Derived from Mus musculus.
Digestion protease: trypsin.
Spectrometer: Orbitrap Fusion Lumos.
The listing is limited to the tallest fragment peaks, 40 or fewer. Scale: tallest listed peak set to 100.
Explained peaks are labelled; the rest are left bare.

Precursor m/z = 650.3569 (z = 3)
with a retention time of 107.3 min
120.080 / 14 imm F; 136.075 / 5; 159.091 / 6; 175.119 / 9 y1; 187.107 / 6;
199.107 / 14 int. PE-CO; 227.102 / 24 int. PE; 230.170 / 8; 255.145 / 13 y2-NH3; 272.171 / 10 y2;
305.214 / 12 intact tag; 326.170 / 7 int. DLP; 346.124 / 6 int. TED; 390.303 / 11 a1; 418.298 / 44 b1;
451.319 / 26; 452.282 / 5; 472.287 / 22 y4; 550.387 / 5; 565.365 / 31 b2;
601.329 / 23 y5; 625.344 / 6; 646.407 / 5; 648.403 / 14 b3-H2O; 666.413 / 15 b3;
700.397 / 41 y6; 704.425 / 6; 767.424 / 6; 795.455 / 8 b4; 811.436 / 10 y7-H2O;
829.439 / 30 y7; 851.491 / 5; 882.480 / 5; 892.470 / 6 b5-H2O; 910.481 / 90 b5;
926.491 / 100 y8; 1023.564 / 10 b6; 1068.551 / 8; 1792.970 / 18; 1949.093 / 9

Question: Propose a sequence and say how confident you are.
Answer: {"[TMTpro]-IFTEDLPEVESLPR": "secure, 99%"}